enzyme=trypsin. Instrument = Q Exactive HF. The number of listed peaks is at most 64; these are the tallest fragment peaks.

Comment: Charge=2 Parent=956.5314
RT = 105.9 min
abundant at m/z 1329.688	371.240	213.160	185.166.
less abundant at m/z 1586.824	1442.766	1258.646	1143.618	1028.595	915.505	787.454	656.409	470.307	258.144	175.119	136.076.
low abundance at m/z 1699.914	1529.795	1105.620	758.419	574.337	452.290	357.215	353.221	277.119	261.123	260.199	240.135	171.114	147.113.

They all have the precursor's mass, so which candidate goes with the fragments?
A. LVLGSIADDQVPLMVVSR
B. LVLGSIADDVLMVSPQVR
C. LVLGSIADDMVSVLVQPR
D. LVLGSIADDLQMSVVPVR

Candidate D: LVLGSIADDLQMSVVPVR. Counting the matched b and y ions gives 10 for A, 10 for B, 10 for C and 15 for D.

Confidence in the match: 0.99
Peak labels: 171.114 is internal LG | 175.119 is y1 | 185.166 is a2 | 213.160 is b2 | 240.135 is internal LGS-H2O | 258.144 is internal LGS | 357.215 is internal VLGS | 371.240 is y3 | 452.290 is b5-H2O | 470.307 is y4 | 656.409 is y6 | 787.454 is y7 | 915.505 is y8 | 1028.595 is y9 | 1143.618 is y10 | 1258.646 is y11 | 1329.688 is y12 | 1442.766 is b14 | 1529.795 is y14 | 1586.824 is y15 | 1699.914 is y16